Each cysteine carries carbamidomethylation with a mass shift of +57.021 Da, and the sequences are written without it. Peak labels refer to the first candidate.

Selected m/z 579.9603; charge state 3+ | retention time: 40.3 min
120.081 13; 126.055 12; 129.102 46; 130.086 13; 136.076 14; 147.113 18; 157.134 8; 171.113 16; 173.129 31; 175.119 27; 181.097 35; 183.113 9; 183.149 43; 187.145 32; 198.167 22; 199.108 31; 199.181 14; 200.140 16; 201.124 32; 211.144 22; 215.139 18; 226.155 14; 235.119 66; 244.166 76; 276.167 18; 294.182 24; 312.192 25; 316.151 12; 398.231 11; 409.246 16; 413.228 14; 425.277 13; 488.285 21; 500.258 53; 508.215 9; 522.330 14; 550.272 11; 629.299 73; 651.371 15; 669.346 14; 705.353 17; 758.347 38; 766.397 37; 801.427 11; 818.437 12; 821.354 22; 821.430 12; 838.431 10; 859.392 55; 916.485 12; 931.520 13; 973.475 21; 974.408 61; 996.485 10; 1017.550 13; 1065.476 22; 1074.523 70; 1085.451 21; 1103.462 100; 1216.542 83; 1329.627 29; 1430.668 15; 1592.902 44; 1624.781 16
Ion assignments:
* 175.119 = y1
* 276.167 = y2
* 413.228 = y3
* 500.258 = y4
* 629.299 = y5
* 758.347 = y6
* 859.392 = y7
* 974.408 = y8
* 1103.462 = y9
* 1216.542 = y10
* 1329.627 = y11
* 1430.668 = y12
* 1624.781 = y14
* 211.144 = b2
* 409.246 = b4
* 522.330 = b5
* 1085.451 = y9-H2O
* 183.149 = a2
* 171.113 = internal PT-CO
* 181.097 = internal PT-H2O
* 187.145 = internal TL-CO
* 199.108 = internal PT
* 215.139 = internal TL
* 294.182 = internal PTL-H2O
* 312.192 = internal PTL
* 425.277 = internal PTLL
* 651.371 = internal PPTLLE
* 669.346 = internal PTLLED
Best candidate: IPPTLLEDTEESHTR
Probability correct: 0.99
Mods: none | Precursor mass error: +0.6 ppm | Intensity explained: 54% | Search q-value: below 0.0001 | Protein: Titin (A0A5K4F423) | Position in protein: 1926-1940 | Protein's organism: Schistosoma mansoni | Precursor neutral mass: 1736.859 Da

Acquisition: Taxon: Schistosoma mansoni. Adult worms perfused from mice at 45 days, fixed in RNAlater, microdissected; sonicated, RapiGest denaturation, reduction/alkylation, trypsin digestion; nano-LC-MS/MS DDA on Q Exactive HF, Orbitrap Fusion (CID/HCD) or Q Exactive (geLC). The digestion used trypsin.